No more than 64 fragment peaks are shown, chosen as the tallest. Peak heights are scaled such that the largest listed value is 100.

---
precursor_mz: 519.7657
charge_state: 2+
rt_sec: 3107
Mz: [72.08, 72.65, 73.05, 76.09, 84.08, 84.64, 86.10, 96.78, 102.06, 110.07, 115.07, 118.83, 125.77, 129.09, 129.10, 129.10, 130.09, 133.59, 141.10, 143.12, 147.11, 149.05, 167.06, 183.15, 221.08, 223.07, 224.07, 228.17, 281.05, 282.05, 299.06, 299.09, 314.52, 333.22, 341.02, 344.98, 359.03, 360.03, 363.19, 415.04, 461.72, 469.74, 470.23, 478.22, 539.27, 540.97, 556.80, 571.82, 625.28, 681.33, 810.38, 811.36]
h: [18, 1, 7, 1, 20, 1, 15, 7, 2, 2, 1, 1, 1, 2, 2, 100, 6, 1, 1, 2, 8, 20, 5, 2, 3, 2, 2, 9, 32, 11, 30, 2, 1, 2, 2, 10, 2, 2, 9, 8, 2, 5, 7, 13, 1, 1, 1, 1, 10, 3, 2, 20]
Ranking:
  VKWFN[Deamidated]SEK - confident, 99%
Monoisotopic mass: 1037.5182 Da
Precursor mass error: -1.3 ppm
Backbone bonds with an ion: 6 of 7
Protein: Cold shock protein CspB (cspB, P32081)
Organism: Bacillus subtilis
Neutral mass: 1037.517 Da
Order taken from the database: S6-E7
Marked peaks: 72.08 -> V immonium, 84.08 -> K-17 immonium, 102.06 -> E immonium, 129.10 -> y1-18, 130.09 -> y1-17, 147.11 -> y1, 228.17 -> b2, 363.19 -> y3, 461.72 -> y7-17^2, 470.23 -> y7^2, 478.22 -> y4, 625.28 -> y5, 811.36 -> y6

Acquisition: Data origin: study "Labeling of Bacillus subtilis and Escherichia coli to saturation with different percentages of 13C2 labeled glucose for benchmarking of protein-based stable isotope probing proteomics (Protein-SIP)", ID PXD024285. The study's record names Escherichia coli and Bacillus subtilis subsp. subtilis 6051-HGW. Benchmark for protein-based stable isotope probing: Escherichia coli and Bacillus subtilis pure cultures were grown to saturation labeling with glucose in which 0 to 10% was replaced by single-carbon labeled 13C2 glucose (eight levels, triplicate cultures). Proteomes were measured to test algorithms estimating 13C content of peptides. Recorded for this sample: strain: ATCC 6051; material: cells; medium: Bacillus minimal medium with glucose; treatment: glucose-2-13C labeling; dose: 0% 13C2 glucose (natural abundance). Proteolysis: trypsin. Peptides were fragmented with HCD and the spectra were recorded on Q Exactive Plus.